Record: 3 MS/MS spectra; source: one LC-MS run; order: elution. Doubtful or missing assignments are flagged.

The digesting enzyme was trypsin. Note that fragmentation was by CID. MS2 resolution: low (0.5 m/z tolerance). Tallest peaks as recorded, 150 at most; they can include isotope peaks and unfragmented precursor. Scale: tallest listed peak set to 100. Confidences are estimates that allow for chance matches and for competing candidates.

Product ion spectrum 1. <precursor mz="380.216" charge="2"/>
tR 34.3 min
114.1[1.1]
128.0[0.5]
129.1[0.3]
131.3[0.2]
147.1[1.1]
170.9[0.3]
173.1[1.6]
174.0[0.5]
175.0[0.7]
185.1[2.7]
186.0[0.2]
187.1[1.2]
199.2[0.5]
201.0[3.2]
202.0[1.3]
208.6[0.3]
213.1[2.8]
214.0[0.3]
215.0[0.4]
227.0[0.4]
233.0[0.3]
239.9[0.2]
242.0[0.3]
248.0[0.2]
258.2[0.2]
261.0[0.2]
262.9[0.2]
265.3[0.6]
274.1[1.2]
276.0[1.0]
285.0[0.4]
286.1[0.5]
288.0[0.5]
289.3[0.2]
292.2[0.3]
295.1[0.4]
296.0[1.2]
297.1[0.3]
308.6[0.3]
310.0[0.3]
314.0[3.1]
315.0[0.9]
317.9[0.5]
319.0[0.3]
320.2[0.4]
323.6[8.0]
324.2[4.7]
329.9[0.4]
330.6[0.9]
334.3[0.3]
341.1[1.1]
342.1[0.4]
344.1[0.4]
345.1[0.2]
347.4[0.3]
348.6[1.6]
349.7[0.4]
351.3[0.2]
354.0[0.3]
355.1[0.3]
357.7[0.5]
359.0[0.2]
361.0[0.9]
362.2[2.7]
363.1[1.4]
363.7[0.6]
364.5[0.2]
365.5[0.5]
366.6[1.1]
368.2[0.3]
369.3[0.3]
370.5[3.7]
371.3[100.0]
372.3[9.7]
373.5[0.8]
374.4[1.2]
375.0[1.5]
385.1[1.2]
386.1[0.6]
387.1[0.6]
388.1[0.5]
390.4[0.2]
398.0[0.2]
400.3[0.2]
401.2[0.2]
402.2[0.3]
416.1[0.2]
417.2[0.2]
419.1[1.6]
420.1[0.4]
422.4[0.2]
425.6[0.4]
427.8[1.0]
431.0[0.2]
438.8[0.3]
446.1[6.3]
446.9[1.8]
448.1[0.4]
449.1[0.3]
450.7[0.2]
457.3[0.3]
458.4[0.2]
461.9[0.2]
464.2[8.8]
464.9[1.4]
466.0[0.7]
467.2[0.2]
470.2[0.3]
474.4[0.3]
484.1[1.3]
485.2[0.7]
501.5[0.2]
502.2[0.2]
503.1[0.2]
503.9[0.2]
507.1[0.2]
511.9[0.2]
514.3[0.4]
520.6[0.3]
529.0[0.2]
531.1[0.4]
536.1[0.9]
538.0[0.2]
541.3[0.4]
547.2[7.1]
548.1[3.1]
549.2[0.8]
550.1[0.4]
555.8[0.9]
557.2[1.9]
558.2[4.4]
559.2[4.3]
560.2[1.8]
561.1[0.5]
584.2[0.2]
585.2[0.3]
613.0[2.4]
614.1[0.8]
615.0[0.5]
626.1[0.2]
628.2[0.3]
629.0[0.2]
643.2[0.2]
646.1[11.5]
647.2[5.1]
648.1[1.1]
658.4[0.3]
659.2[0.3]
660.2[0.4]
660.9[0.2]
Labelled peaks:
371.3 parent-H2O^2
646.1 y6
323.6 y6^2
446.1 y4
647.2 y6 isotope
558.2 y5-NH3
314.0 b3
185.1 b2
613.0 b6
446.9 y4 isotope
614.1 b6 isotope
Call: IAEGIEK
ID confidence: likely, 70%
Also possible: another sequence or form (unlikely, 30%)

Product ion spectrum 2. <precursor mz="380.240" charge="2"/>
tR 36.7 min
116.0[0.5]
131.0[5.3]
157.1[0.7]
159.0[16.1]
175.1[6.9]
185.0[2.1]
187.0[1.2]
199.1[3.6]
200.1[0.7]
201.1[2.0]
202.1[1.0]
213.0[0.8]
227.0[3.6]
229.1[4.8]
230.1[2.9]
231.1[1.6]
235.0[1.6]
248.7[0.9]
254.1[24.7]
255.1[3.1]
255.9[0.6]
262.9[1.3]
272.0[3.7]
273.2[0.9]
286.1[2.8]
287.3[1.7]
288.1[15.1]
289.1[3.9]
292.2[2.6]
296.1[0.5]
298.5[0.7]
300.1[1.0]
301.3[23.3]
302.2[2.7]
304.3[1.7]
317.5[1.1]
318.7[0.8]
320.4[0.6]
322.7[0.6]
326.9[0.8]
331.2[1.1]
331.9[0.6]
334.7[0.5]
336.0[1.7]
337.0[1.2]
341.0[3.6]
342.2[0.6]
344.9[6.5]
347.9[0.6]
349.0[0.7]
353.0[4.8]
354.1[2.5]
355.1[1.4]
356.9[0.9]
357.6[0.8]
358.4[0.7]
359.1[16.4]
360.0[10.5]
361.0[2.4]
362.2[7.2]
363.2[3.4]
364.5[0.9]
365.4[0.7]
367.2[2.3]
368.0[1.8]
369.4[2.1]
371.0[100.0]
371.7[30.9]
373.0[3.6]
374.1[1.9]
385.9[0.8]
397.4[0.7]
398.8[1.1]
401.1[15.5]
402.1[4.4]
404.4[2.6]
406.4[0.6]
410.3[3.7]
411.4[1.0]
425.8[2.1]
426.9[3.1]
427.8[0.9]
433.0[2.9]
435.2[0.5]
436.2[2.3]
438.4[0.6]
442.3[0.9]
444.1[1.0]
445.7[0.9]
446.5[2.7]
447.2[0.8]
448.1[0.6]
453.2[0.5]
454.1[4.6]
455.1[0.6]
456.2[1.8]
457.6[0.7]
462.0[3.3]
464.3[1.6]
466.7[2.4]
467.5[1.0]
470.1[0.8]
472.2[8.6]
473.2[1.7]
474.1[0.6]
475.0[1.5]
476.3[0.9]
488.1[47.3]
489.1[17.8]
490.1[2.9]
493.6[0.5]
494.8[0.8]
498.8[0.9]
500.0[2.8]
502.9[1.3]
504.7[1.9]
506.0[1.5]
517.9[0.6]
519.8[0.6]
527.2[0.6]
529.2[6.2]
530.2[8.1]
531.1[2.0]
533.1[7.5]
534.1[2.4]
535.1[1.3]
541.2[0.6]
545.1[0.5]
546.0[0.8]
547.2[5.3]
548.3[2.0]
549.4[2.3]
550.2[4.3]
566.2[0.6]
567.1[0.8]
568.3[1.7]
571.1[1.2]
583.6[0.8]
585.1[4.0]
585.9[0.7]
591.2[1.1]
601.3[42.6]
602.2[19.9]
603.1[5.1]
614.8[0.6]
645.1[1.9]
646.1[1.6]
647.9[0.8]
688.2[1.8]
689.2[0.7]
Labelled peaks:
371.0 parent-H2O^2
488.1 y4
601.3 y5
254.1 b3-H2O
301.3 y5^2
602.2 y5 isotope
489.1 y4 isotope
359.1 b4
159.0 b2
401.1 y3
288.1 y2
472.2 b5
175.1 y1
131.0 a2
454.1 b5-H2O
402.1 y3 isotope
272.0 b3
341.0 b4-H2O
473.2 b5 isotope
455.1 b5-H2O isotope
Call: ASLSLIR
ID confidence: probable, 85%
Also possible: another sequence or form (unlikely, 15%)
Formula: C33H62N10O10
Calculated mass: 758.4650 Da
Cleavages seen: 5 of 6
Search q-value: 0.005

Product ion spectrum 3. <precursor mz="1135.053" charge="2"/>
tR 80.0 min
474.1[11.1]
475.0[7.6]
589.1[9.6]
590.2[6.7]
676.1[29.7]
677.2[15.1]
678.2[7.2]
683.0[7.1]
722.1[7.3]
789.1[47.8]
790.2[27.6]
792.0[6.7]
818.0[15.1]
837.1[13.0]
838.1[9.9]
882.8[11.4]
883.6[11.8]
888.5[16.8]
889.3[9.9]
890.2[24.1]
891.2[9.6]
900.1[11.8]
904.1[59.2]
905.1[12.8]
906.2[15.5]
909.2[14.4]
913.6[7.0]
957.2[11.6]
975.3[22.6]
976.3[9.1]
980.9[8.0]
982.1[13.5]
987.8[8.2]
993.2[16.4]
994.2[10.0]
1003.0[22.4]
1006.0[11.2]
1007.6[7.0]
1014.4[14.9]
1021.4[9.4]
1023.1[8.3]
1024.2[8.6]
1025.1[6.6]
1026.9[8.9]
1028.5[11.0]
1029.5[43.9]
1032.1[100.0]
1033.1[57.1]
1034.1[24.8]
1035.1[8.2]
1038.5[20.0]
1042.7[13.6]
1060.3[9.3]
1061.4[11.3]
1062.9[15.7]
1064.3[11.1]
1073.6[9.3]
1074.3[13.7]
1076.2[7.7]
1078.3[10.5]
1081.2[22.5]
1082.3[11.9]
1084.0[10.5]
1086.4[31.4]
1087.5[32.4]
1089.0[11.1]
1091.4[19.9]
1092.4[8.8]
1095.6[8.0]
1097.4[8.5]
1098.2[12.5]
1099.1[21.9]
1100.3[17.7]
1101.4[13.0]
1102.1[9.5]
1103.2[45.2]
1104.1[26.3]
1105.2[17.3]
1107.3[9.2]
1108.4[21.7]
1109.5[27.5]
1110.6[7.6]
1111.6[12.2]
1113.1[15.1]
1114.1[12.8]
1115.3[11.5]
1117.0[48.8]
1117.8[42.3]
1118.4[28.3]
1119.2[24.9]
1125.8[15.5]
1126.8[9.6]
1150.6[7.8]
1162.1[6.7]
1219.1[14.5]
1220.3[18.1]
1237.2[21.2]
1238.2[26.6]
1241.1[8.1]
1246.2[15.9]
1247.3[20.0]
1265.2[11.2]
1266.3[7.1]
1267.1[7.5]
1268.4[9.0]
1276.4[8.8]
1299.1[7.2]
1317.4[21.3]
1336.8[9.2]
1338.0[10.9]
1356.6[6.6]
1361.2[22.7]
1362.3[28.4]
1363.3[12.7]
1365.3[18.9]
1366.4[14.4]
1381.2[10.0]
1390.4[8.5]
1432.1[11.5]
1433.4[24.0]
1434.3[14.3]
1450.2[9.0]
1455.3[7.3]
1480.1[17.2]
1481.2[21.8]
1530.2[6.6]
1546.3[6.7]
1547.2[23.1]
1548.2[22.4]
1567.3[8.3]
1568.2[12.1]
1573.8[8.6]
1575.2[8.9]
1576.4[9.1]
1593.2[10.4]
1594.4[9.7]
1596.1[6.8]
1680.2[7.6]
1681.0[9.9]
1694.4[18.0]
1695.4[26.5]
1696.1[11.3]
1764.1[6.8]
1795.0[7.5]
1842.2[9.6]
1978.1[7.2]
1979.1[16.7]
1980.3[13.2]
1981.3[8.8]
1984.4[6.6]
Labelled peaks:
1032.1 y10
904.1 y8
1033.1 y10 isotope
789.1 y7
676.1 y6
790.2 y7 isotope
890.2 b9-H2O
1361.2 y13
975.3 y9
1237.2 b12
1365.3 b14
1694.4 y16
1246.2 y12
1125.8 parent-H2O^2
677.2 y6 isotope
1366.4 b14 isotope
837.1 b8
905.1 y8 isotope
957.2 y9-H2O
474.1 y4
1078.3 y21^2
589.1 y5
891.2 b9-H2O isotope
976.3 y9 isotope
1276.4 b13-H2O
1023.1 b10
722.1 b7
Call: LVGASFFDADLTGADLSDADLR
ID confidence: confident, 99%
Also possible: nothing close
Formula: C99H153N25O36
Calculated mass: 2268.0910 Da
Cleavages seen: 13 of 21
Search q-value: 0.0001